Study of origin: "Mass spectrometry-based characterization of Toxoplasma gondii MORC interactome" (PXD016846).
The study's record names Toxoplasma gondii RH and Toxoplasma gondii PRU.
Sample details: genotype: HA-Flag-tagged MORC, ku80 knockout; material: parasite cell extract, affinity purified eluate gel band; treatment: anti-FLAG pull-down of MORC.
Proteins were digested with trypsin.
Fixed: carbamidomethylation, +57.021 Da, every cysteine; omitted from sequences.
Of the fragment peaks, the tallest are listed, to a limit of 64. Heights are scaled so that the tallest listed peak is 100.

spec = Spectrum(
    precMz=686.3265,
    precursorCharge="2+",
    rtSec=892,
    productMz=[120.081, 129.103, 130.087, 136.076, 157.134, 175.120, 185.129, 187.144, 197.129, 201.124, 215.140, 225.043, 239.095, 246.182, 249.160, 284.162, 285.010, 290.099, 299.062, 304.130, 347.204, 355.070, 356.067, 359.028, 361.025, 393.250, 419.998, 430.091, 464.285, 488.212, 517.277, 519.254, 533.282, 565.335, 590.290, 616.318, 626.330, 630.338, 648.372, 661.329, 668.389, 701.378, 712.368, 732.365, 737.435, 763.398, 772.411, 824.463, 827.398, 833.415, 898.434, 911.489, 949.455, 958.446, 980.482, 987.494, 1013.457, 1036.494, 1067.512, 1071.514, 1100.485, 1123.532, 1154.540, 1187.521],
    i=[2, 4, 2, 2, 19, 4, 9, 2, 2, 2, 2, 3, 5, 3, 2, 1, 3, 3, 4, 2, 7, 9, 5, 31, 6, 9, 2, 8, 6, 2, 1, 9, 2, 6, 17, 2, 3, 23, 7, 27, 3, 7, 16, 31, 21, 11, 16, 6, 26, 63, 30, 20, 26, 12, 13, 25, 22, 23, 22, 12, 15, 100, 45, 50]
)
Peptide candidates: {"AISSDADM[Oxidation]TAFVK": "high, 99%"}
PTMs: oxidation on M8
Elemental formula: C58H94N14O22S
Theoretical neutral mass: 1370.6388 Da
Mass error: -0.2 ppm
Explained intensity: 42%
Observed mass: 1370.638 Da
Stretches of unproven order: A1-I2, V12-K13
Peak labels: y2 at 246.182 | y3 at 393.250 | y4 at 464.285 | y5 at 565.335 | y6 at 712.368 | y7 at 827.398 | y8 at 898.434 | y9 at 1013.457 | y10 at 1100.485 | y11 at 1187.521 | b2 at 185.129 | y1-18 at 129.103 | y1-17 at 130.087 | y6-64 at 648.372 | y7-64 at 763.398 | y10-64 at 1036.494 | y11-64 at 1123.532 | a2 at 157.134 | int(SSD) at 290.099 | imm. F at 120.081